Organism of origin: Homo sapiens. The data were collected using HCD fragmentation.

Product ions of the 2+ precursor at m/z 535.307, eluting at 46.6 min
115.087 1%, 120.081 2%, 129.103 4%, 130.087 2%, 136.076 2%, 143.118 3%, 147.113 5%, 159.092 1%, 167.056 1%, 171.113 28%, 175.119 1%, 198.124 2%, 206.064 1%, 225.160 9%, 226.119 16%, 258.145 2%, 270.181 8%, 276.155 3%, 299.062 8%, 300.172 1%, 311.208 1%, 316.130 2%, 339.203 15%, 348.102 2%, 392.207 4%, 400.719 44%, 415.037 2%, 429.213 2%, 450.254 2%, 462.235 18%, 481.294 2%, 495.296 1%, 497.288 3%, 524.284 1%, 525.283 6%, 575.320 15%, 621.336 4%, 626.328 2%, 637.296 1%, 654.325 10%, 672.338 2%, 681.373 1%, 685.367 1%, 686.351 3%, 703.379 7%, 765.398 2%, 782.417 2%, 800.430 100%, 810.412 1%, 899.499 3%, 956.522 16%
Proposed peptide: IGVPQIWEK (confidence 99%)
Modifications: none; Formula: C51H80N12O13; Share of listed intensity explained: 87%; Protein match: Long-chain-fatty-acid--CoA ligase ACSBG2 (ACSBG2, Q5FVE4); Protein positions: 318-326; Protein's organism: Homo sapiens; Measured neutral mass: 1068.599 Da
Interpreted peaks: y1-H2O = 129.103, y1-NH3 = 130.087, a2 = 143.118, y1 = 147.113, immonium W = 159.092, b2 = 171.113, internal-PQ-CO = 198.124, internal-PQ = 226.119, y2-H2O = 258.145, b3 = 270.181, y2 = 276.155, internal-IW = 300.172, internal-WE = 316.130, internal-PQI = 339.203, y6-NH3++ = 392.207, y6++ = 400.719, internal-IWE = 429.213, y7++ = 450.254, y3 = 462.235, b5 = 495.296, internal-PQIW = 525.283, y4 = 575.320, internal-PQIWE = 654.325, y5-H2O = 685.367, y5-NH3 = 686.351, y5 = 703.379, y6-H2O = 782.417, y6 = 800.430, y7 = 899.499, y8 = 956.522